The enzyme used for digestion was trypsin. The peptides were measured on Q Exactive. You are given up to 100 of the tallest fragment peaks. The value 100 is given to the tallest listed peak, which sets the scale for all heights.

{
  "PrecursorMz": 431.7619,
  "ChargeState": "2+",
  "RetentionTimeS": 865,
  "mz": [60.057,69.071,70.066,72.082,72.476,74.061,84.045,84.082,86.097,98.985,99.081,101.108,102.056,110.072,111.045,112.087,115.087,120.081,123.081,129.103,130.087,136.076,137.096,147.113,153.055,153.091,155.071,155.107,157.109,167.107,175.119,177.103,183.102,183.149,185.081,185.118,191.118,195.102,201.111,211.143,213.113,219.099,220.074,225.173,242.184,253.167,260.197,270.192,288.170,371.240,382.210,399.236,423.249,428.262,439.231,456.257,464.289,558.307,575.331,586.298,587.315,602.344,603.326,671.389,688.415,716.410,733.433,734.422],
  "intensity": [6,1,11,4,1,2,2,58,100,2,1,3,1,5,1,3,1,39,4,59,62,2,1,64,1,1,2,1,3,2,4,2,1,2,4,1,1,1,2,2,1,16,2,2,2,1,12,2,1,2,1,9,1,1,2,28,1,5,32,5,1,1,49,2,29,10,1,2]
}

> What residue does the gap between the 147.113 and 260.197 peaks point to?
The gap amounts to 113.084; the matching residue is leucine or isoleucine (L/I) at residue mass 113.084.

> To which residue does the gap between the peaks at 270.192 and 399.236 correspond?
Measured gap 129.044 versus residue mass 129.043: a match to glutamate (E).

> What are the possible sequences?
RLEGFLK (0.99)

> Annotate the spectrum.
- y_1 +K, 147.113
- y_2 +L, 260.197
- y_4 +GF, 464.289
- b_2 +RL, 270.192
- b_3 +E, 399.236
- b_4 +G, 456.257
- b_5 +F, 603.326
- b_6 +L, 716.410
- y_1-H2O, 129.103
- y_1-NH3, 130.087
- y_2-H2O, 242.184
- b_2-NH3, 253.167
- b_3-NH3, 382.210
- b_4-NH3, 439.231
- b_5-NH3, 586.298
- a_3, 371.240
- a_4, 428.262
- a_5, 575.331
- a_6, 688.415
- p-NH3++, 423.249
- imm(E-H2O), 84.045
- imm(K-NH3), 84.082
- imm(L/I), 86.097
- imm(K), 101.108
- imm(E), 102.056
- imm(R-NH3), 112.087
- imm(F), 120.081

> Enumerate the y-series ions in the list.
y1, y2 and y4.

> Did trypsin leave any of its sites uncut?
The count is 1, after R1.